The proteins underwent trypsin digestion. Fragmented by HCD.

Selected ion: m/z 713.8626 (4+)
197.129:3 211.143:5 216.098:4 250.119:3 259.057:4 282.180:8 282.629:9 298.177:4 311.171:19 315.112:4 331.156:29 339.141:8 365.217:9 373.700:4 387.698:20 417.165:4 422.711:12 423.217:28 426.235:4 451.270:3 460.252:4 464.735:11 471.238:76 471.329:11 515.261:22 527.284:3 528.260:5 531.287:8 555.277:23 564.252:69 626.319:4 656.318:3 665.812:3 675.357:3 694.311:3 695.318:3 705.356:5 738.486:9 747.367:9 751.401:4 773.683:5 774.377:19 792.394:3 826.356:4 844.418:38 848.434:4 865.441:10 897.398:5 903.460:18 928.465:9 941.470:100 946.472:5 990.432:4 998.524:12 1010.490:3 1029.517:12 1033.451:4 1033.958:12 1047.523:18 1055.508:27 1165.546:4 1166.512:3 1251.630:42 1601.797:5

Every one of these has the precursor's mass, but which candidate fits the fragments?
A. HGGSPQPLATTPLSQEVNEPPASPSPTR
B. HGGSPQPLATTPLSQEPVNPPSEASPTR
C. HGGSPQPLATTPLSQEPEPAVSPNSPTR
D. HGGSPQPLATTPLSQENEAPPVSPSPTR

B, which is HGGSPQPLATTPLSQEPVNPPSEASPTR.

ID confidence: 99%
Peaks accounted for: PV internal = 197.129 | PL internal = 211.143 | SQ internal = 216.098 | PLA internal = 282.180 | b6++ = 282.629 | PLS internal = 298.177 | PVN internal = 311.171 | b7++ = 331.156 | b4 = 339.141 | b8++ = 387.698 | y8++ = 422.711 | b9++ = 423.217 | PLSQ internal = 426.235 | y4 = 460.252 | b10-H2O++ = 464.735 | y9++ = 471.238 | b11-H2O++ = 515.261 | y10++ = 528.260 | y5 = 531.287 | PLSQE internal = 555.277 | b6 = 564.252 | y12++ = 626.319 | y7 = 747.367 | b16-H2O++ = 792.394 | y8 = 844.418 | y17++ = 903.460 | b10-H2O = 928.465 | y9 = 941.470 | b10 = 946.472 | b11-H2O = 1029.517 | b11 = 1047.523 | y10 = 1055.508 | y12 = 1251.630 | b16 = 1601.797